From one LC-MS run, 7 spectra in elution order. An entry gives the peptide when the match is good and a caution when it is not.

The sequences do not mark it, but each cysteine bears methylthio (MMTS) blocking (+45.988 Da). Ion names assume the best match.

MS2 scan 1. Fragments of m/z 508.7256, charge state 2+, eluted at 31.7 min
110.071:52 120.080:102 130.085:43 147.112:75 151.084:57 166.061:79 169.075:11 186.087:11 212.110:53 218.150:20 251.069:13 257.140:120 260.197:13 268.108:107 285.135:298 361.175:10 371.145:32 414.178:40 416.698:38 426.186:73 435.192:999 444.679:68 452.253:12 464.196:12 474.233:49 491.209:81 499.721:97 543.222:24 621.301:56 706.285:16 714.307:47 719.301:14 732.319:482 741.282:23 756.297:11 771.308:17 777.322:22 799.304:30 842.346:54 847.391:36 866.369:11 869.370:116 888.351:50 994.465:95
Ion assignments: no assignments
Putative peptide: no reliable match

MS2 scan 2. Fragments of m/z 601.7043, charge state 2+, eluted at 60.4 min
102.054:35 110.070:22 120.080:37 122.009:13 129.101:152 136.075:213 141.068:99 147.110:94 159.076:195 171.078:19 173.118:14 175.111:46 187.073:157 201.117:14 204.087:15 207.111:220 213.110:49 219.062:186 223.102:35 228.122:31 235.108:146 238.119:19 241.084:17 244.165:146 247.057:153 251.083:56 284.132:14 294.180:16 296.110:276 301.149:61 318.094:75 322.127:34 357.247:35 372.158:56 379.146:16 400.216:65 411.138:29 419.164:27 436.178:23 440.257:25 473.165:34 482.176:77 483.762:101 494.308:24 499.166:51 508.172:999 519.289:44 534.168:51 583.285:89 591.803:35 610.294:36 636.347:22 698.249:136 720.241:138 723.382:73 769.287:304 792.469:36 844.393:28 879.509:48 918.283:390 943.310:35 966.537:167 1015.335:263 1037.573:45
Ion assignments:
  102.054 imm(E)
  159.076 a2
  187.073 b2
  219.062 internal PC-CO
  247.057 internal PC
  296.110 y2
  318.094 internal PCA
  411.138 y3
  482.176 y4
  499.166 y9-H2O++
  508.172 y9++
  534.168 internal PCATD
  698.249 y6
  720.241 b7
  769.287 y7
  918.283 y8
  1015.335 y9
Putative peptide: GEPCATDADCK as its M+1 isotope
Assignment confidence: 99%
Close rivals: none found
Chemical formula: C44H72N12O19S4; Calculated monoisotopic mass: 1200.3920 Da; Intensity explained: 57%; Protein: Venom allergen/ancylostoma secreted protein-like 10 (G4XWX9)

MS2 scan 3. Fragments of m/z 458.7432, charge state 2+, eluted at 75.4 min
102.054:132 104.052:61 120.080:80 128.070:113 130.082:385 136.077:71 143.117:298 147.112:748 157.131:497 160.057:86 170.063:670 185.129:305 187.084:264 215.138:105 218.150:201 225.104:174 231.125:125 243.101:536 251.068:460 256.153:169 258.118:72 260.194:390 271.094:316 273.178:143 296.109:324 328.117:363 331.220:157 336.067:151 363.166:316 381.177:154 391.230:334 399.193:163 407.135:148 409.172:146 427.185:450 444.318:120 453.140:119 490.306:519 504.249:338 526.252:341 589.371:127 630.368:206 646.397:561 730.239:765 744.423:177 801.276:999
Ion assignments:
  102.054 imm(E)
  104.052 imm(M)
  128.070 a1
  147.112 y1
  243.101 a2
  260.194 y2
  271.094 b2
  328.117 b3
  391.230 y3
  409.172 b4-H2O
  427.185 b4
  490.306 y4
  526.252 b5
  589.371 y5
  646.397 y6
Putative peptide: [+26.0157]-EDGVVMLK
Assignment confidence: 90%
Close rivals: none found
Calculated monoisotopic mass: 915.4736 Da; Intensity explained: 38%; Protein: protein disulfide-isomerase (HPBE_LOCUS6202, A0A183FHF8)

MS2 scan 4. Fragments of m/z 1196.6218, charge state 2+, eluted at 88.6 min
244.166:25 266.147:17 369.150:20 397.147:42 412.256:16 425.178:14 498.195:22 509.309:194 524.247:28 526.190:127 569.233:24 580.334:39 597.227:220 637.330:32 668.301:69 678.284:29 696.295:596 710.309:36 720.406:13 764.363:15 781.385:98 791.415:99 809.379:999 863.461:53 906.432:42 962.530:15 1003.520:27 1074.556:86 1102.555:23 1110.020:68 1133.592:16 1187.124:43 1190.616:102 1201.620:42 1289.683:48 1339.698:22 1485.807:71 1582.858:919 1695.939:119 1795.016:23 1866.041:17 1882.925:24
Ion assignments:
  244.166 y2
  266.147 internal APP
  369.150 a4
  397.147 b4
  412.256 y4
  425.178 internal SHEA
  498.195 a5
  509.309 y5
  526.190 b5
  569.233 a6
  597.227 b6
  668.301 a7
  678.284 b7-H2O
  696.295 b7
  781.385 a8
  809.379 b8
  863.461 y9
  906.432 b9
  962.530 y10
  1074.556 a11
  1102.555 b11
  1133.592 y12
  1187.124 p-H2O++
  1190.616 y13
  1201.620 b12
  1289.683 y14
  1485.807 y16
  1582.858 y17
  1695.939 y18
  1795.016 y19
  1866.041 y20
  1882.925 b20
Putative peptide: GDSHEAVLPPVVGGNVGPEAPPAPK as its M+1 isotope
Assignment confidence: 99%
Close rivals: none found
Chemical formula: C106H167N29O34; Calculated monoisotopic mass: 2390.2230 Da; Intensity explained: 92%; Protein: Secreted protein (HPBE_LOCUS11368, A0A183FTH2)

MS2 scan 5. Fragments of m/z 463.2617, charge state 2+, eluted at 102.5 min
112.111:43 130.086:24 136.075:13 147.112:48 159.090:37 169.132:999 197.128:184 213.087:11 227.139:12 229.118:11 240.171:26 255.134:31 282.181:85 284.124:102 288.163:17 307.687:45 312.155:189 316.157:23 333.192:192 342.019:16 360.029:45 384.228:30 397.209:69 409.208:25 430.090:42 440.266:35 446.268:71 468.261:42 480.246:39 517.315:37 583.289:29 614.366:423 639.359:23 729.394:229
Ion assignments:
  130.086 y1-NH3
  147.112 y1
  159.090 imm(W)
  169.132 a2
  197.128 b2
  213.087 internal DP
  229.118 internal LD
  282.181 internal PAL
  284.124 internal DPA
  307.687 y5++
  312.155 b3
  333.192 y2
  397.209 internal LDPA
  409.208 b4
  468.261 internal PALW
  480.246 b5
  517.315 y4
  614.366 y5
  729.394 y6
Putative peptide: [+26.0157]-GLDPALWK
Assignment confidence: 85%
Close rivals: none found
Calculated monoisotopic mass: 924.5069 Da; Intensity explained: 86%; Protein: Myoglobin-1 (myb-1, G3C8V8)

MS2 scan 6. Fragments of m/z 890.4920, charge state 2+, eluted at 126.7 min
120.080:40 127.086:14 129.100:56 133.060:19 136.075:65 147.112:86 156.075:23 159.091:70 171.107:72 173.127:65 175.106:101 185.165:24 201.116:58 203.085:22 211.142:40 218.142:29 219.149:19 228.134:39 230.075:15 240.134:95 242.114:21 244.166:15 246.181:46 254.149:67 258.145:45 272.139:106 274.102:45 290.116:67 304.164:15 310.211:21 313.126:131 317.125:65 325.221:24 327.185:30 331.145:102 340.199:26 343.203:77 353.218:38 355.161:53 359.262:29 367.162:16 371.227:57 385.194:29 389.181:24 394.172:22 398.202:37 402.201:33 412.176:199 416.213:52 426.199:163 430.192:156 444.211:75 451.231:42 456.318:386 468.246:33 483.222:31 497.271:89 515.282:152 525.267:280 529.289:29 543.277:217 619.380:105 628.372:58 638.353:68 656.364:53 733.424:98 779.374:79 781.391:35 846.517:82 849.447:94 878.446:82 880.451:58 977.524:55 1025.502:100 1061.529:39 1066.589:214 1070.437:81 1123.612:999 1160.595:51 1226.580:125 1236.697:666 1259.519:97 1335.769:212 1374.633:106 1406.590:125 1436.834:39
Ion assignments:
  129.100 y1-H2O
  136.075 imm(Y)
  147.112 y1
  211.142 internal PL
  228.134 internal LN
  230.075 internal GDG
  246.181 y2
  258.145 a3
  274.102 internal DGT
  310.211 internal PLV
  359.262 y3
  371.227 internal GTVI
  416.213 a5
  426.199 b5-H2O
  444.211 b5
  456.318 y4
  515.282 a6
  525.267 b6-H2O
  543.277 b6
  619.380 y5
  638.353 b7-H2O
  656.364 b7
  733.424 y6
  846.517 y7
  1066.589 y9
  1123.612 y10
  1160.595 b12
  1236.697 y11
  1335.769 y12
Putative peptide: IGDGTVIGGYLNYPLVK as its M+1 isotope
Assignment confidence: 99%
Close rivals: none found
Chemical formula: C83H131N19O24; Calculated monoisotopic mass: 1777.9614 Da; Intensity explained: 56%

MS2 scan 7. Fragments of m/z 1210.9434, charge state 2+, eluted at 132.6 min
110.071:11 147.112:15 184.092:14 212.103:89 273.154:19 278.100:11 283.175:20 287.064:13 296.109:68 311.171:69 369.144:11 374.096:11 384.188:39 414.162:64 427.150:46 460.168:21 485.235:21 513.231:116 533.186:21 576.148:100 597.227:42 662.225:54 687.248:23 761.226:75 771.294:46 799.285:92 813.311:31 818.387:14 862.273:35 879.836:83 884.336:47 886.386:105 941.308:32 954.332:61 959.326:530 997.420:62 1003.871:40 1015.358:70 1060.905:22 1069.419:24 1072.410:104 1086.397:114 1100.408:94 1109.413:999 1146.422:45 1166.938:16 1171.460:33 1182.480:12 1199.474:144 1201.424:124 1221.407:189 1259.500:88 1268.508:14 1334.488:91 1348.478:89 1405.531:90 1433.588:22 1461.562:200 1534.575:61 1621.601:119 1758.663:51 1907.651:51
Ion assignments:
  110.071 imm(H)
  147.112 y1
  212.103 internal PN
  278.100 y2-H2O
  287.064 internal CH
  296.109 y2
  311.171 internal PNV
  374.096 internal CHS
  384.188 internal PTGQ
  414.162 b4
  427.150 y3
  460.168 internal PNVC
  485.235 a5
  513.231 b5
  533.186 internal PTGQC
  576.148 y4
  597.227 internal PNVCH
  662.225 b6
  761.226 y6
  771.294 b14-NH3++
  799.285 b7
  862.273 y7
  879.836 y15++
  941.308 y8-H2O
  954.332 y16++
  959.326 y8
  1003.871 y17++
  1015.358 b9
  1072.410 y9
  1086.397 b10
  1100.408 y19-H2O++
  1109.413 y19++
  1166.938 y20++
  1199.474 b11
  1221.407 y10
  1334.488 y11
  1348.478 b12
  1405.531 y12
  1461.562 b13
  1534.575 y13
  1621.601 y14
  1758.663 y15
  1907.651 y16
Putative peptide: SDPNVCHSEAICLPTGQCMCK as its M+1 isotope
Assignment confidence: 99%
Close rivals: none found
Chemical formula: C93H154N26O31S9; Calculated monoisotopic mass: 2418.8760 Da; Intensity explained: 85%

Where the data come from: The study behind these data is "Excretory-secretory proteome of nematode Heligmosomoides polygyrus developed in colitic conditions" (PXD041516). Sample source (organism): Heligmosomoides polygyrus bakeri. Conditions of this sample: material: excretory-secretory products; time: L4 stage (6 days post infection). Proteolytic enzyme: trypsin. Instrument of acquisition: LTQ Orbitrap Elite.